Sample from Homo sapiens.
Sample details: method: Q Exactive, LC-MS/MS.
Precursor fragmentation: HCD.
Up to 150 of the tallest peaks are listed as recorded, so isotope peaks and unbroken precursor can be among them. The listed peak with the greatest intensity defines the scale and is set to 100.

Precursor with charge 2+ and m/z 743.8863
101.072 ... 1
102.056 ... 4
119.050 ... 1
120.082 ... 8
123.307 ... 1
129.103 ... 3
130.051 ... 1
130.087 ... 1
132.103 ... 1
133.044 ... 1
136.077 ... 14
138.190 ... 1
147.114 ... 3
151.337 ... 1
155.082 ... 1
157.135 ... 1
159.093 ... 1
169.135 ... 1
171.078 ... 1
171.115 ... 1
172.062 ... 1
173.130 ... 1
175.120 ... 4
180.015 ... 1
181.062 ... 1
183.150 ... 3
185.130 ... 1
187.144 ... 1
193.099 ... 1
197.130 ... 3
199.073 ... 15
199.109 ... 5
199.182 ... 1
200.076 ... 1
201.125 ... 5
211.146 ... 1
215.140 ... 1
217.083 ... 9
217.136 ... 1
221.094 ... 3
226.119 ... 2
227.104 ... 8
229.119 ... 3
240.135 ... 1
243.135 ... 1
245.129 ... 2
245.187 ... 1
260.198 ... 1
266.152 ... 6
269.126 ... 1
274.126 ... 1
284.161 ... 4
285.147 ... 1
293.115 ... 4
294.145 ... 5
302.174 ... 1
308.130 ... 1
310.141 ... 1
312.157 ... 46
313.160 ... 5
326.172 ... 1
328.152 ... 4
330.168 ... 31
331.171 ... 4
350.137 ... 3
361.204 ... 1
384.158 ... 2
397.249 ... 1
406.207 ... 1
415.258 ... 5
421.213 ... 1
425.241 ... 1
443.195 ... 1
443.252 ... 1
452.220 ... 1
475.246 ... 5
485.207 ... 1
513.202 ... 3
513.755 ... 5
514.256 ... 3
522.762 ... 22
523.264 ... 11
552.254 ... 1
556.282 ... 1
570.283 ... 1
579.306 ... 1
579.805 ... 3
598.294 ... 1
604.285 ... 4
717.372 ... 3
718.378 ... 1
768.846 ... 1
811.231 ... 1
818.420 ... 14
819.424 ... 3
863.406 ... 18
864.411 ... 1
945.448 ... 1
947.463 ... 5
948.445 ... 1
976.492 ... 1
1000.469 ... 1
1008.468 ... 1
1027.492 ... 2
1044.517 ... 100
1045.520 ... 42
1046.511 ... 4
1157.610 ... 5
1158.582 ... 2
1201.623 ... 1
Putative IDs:
1) ESLLPETLENWR | almost certain
Calculated mass: 1485.7464 Da; Matched intensity: 74%; Bond coverage: 10 of 11; Stretches of unproven order: E1-S2
What each peak is: 102.056 = a1; 159.093 = immonium W; 173.130 = int SL-CO; 175.120 = y1; 183.150 = int LP-CO; 187.144 = int TL-CO; 197.130 = int TL-H2O; 199.073 = b2-H2O; 199.109 = int PE-CO; 200.076 = b2-H2O iso1; 201.125 = int SL; 211.146 = int LP; 215.140 = int TL; 217.083 = b2; 227.104 = int PE; 243.135 = int LE; 302.174 = a3; 310.141 = int PET-H2O; 312.157 = b3-H2O; 313.160 = b3-H2O iso1; 328.152 = int PET; 330.168 = b3; 331.171 = b3 iso1; 361.204 = y2; 415.258 = a4; 425.241 = b4-H2O; 443.252 = b4; 475.246 = y3; 513.755 = y8-H2O++; 514.256 = y8-H2O++ iso1; 522.762 = y8++; 523.264 = y8++ iso1; 570.283 = int PETLE; 579.306 = y9++; 604.285 = y4; 717.372 = y5; 718.378 = y5 iso1; 818.420 = y6; 819.424 = y6 iso1; 947.463 = y7; 1027.492 = y8-NH3; 1044.517 = y8; 1045.520 = y8 iso1; 1157.610 = y9